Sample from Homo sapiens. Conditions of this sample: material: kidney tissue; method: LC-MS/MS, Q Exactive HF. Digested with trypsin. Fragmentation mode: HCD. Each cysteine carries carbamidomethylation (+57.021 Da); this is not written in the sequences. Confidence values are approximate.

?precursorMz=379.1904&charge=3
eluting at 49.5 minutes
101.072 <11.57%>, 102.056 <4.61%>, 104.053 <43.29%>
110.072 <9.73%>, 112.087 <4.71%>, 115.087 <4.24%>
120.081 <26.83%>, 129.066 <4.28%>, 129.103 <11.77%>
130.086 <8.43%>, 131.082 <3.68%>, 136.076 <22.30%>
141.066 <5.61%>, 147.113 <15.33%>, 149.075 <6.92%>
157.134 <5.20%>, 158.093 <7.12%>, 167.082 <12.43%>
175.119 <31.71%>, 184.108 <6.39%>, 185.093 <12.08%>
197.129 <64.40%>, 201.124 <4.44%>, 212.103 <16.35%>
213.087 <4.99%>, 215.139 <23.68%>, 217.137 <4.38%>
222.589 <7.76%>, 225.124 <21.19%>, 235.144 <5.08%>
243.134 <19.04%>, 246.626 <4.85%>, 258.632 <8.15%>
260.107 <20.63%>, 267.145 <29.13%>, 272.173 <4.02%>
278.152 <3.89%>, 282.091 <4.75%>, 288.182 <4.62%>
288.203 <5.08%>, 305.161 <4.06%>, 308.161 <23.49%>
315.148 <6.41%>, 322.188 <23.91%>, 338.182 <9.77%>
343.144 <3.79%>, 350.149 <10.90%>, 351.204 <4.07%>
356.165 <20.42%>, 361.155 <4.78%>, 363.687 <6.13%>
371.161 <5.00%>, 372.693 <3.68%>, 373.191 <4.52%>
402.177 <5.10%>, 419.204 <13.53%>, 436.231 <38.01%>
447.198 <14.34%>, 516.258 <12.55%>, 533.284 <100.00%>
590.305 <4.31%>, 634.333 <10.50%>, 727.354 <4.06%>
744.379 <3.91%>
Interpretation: ELMQTPNFR
Confidence in the match: 0.99
Could also be: nothing close
Theoretical neutral mass: 1134.5492 Da; Source protein: Glycerol-3-phosphate dehydrogenase [NAD(+)], cytoplasmic (GPD1, P21695); Location: 179-187; Protein's organism: Homo sapiens; Order taken from the database: E1-L2, M3-Q4
Peaks accounted for: 101.072 (Imm-Q), 102.056 (a1), 104.053 (Imm-M), 112.087 (Imm-R-17), 120.081 (Imm-F), 158.093 (y1-17), 175.119 (y1), 184.108 (int PN-28), 212.103 (int PN), 215.139 (a2), 225.124 (b2-18), 243.134 (b2), 258.632 (y4-17^2+), 260.107 (int MQ), 267.145 (y4^2+), 305.161 (y2-17), 322.188 (y2), 343.144 (int MQT-18), 356.165 (b3-18), 361.155 (int MQT), 372.693 (y6-18^2+), 373.191 (p-18^3+), 419.204 (y3-17), 436.231 (y3), 516.258 (y4-17), 533.284 (y4), 634.333 (y5), 744.379 (y6-18)